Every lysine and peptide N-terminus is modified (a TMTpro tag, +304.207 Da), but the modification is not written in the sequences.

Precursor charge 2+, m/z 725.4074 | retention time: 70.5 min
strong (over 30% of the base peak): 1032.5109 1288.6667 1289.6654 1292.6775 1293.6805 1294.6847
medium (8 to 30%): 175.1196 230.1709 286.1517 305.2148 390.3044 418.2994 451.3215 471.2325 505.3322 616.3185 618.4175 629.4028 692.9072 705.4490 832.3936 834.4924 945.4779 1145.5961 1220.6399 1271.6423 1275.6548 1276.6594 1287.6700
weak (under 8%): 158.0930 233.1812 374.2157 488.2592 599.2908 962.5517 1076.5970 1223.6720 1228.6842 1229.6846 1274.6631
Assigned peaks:
mz,ion
1032.5109,y9
175.1196,y1
616.3185,y5
418.2994,b1
305.2148,whole tag
505.3322,b2
618.4175,b3
832.3936,y7
834.4924,b5
705.4490,b4
390.3044,a1
471.2325,y4-NH3
945.4779,y8
286.1517,y2-NH3
158.0930,y1-NH3
962.5517,b6
374.2157,y3
488.2592,y4
1076.5970,b7
599.2908,y5-NH3
Interpretation: LSISEQNAQR [0.99]
Monoisotopic mass: 1448.7908 Da; Precursor mass error: +6.5 ppm; Intensity explained: 36%; Cleavages seen: 8 of 9; From protein: Apolipoprotein B-100 (Apob, E9Q414); Residues the ladder does not order: A8-Q9

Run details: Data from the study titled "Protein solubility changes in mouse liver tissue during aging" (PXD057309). The sample was prepared from Mus musculus. The study examines how protein solubility changes in mouse liver with age, profiling soluble and insoluble (insolubilome) protein fractions. Liver tissue fractions from mice of different ages were TMT 18-plex labelled, pooled and fractionated, so each run holds all conditions. Liver fractions run on short gels, in-gel trypsin digestion, TMT 18-plex labelling, pooled, basic pH reverse-phase offline fractionation, nano C18 acidic LC-MS/MS (90 min) in data-dependent HCD mode. Sample conditions: run type: fraction series; material: liver; fraction: 31. Digestion was done with trypsin. The fragmentation method was HCD, and the measurements were made on Orbitrap Exploris 480.